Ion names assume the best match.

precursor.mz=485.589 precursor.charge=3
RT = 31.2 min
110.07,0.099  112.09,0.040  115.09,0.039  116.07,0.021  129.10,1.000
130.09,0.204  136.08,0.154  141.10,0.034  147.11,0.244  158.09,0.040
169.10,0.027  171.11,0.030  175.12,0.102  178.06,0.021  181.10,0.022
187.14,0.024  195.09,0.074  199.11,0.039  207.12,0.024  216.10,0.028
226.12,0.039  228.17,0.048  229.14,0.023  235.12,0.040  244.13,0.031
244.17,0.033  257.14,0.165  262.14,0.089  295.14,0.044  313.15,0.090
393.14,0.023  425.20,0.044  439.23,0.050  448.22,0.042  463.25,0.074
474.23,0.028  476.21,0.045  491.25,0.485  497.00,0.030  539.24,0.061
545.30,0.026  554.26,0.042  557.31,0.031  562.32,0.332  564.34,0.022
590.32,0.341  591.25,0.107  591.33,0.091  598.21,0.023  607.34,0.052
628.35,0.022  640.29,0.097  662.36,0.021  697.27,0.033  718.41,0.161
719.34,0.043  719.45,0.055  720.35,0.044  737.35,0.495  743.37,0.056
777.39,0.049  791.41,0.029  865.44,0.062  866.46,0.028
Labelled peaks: y1-H2O+ at 129.10, y6+ at 737.35, b4+ at 491.25, b5+ at 590.32, a5+ at 562.32, y1+ at 147.11, y1-NH3+ at 130.09, b2+ at 257.14, b6+ at 718.41, imm(Y) at 136.08, imm(H) at 110.07, y5+ at 640.29, int(PTN) at 313.15, y2+ at 262.14, a4+ at 463.25, y7+ at 865.44, y4+ at 539.24, int(VK) at 228.17, int(PTNY) at 476.21, int(PTN-H2O) at 295.14, y3+ at 425.20, y6-H2O+ at 719.34, imm(R-NH3) at 112.09, int(PH) at 235.12, int(PT) at 199.11, y2-H2O+ at 244.13, int(PT-CO) at 171.11, int(TN) at 216.10, int(PH-CO) at 207.12, int(NYD) at 393.14, a2+ at 229.14, int(PT-H2O) at 181.10
Leading candidate: (+43.01)-GRPHVKPTNYDK
P(correct): 99%
Monoisotopic mass: 1453.7426 Da | Matched intensity: 78% | Bonds covered: 9 of 11 | Taxon: Homo sapiens | Order not fixed by the main ion series: G1-R2, P3-H4

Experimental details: Sample from Homo sapiens. Sample details: strain: HEK293T; material: cells; method: Q Exactive, data-dependent MS/MS. Proteolysis: trypsin. The spectra were recorded with HCD fragmentation.